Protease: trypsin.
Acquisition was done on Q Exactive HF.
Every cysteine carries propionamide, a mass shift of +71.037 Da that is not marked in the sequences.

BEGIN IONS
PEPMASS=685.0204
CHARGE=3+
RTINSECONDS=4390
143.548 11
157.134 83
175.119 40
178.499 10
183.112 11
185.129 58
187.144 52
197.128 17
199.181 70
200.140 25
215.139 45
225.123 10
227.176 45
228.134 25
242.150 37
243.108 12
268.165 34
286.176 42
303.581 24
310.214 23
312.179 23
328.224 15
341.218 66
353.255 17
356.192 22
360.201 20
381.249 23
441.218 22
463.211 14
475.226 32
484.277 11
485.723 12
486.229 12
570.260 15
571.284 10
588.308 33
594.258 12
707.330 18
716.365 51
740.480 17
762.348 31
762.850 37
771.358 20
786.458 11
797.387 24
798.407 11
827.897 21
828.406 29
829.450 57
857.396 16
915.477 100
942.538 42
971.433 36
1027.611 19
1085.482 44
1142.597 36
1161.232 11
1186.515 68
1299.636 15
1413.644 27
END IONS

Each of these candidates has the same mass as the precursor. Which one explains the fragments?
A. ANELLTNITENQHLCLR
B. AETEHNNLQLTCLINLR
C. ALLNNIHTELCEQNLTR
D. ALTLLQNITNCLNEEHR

D, which is ALTLLQNITNCLNEEHR. Matched b and y ions stand at 1 for A, 1 for B, 2 for C and 16 for D.

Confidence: 0.99
Peak labels: 157.134 -> a2, 1186.515 -> y9, 185.129 -> b2, 1085.482 -> y8, 286.176 -> b3, 175.119 -> y1, 762.850 -> y12-NH3++, 971.433 -> y7, 268.165 -> b3-H2O, 762.348 -> y12-H2O++, 828.406 -> y13++ isotope, 1413.644 -> y11, 797.387 -> y6, 381.249 -> b4-H2O, 312.179 -> y2, 441.218 -> y3, 356.192 -> internal-LQN, 827.897 -> y13++, 771.358 -> y12++, 707.330 -> y11++, 1299.636 -> y10, 570.260 -> y4, 486.229 -> y7++
Apparently also in the isolation window: ILTATVDNANVLLQIDNAR (3+), giving 227.176 -> b2, 328.224 -> b3, 360.201 -> y3, 475.226 -> y4, 588.308 -> y5, 716.365 -> y6, 829.450 -> y7, 942.538 -> y8